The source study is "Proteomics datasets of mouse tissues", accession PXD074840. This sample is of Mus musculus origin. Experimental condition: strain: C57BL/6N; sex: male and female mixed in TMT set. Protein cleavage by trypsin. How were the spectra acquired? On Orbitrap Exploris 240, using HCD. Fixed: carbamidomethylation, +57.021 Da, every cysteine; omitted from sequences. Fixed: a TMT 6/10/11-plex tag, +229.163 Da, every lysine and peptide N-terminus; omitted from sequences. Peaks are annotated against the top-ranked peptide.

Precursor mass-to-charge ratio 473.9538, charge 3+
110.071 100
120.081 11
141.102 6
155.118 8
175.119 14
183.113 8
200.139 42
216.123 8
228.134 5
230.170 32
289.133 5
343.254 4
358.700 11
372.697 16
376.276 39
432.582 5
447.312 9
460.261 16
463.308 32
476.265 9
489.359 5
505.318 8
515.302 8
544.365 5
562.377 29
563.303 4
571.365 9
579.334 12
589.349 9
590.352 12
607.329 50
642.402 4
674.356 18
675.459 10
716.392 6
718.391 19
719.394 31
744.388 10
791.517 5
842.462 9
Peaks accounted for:
y1	376.276
y2	447.312
b1	343.254
b3	571.365
b4	642.402
intact tag	230.170
Candidates, best first:
1. LIDAETTAK | good
Elemental formula: C57[13C]8H112N12[15N]2O20
Theoretical neutral mass: 1418.8386 Da
Mass error: +0.7 ppm
Cleavages seen: 5 of 8
From protein: Triokinase/FMN cyclase (Tkfc, Q8VC30)
Position in protein: 326-334
Organism: Mus musculus
Precursor neutral mass: 1418.840 Da